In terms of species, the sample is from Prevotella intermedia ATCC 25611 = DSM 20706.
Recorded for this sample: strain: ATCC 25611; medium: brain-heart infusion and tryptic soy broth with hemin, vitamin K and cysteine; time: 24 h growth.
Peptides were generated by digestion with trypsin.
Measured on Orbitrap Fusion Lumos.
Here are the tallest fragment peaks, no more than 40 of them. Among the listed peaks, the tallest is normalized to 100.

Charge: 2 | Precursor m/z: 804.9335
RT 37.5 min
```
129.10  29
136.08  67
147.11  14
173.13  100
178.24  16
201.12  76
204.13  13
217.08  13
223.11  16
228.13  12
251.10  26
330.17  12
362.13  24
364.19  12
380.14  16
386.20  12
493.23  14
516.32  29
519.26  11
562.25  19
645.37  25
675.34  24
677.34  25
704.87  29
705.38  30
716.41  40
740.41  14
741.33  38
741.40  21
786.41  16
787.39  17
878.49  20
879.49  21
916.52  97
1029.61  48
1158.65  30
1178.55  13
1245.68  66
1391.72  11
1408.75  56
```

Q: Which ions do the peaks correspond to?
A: 173.13 (a2) | 916.52 (y8) | 201.12 (b2) | 136.08 (imm. Y) | 1245.68 (y11) | 1408.75 (y12) | 1029.61 (y9) | 716.41 (y6) | 1158.65 (y10) | 705.38 (y12++ M+1) | 129.10 (y1-H2O) | 516.32 (y4) | 704.87 (y12++) | 251.10 (internal YS) | 645.37 (y5) | 675.34 (b6-H2O) | 362.13 (internal YSE-H2O) | 562.25 (b5-H2O) | 786.41 (y7-NH3) | 223.11 (internal YS-CO) | 380.14 (internal YSE) | 147.11 (y1) | 493.23 (internal YSEL) | 217.08 (internal SE) | 330.17 (internal SEL) | 364.19 (b3) | 1391.72 (y12-NH3)

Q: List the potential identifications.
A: TVYSELLSAENRVK [high]

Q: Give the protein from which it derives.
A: Tricorn protease homolog (CUB97_03705, A0A2M8M8C2), residues 900 to 913; number of other genes with the same peptide: 13.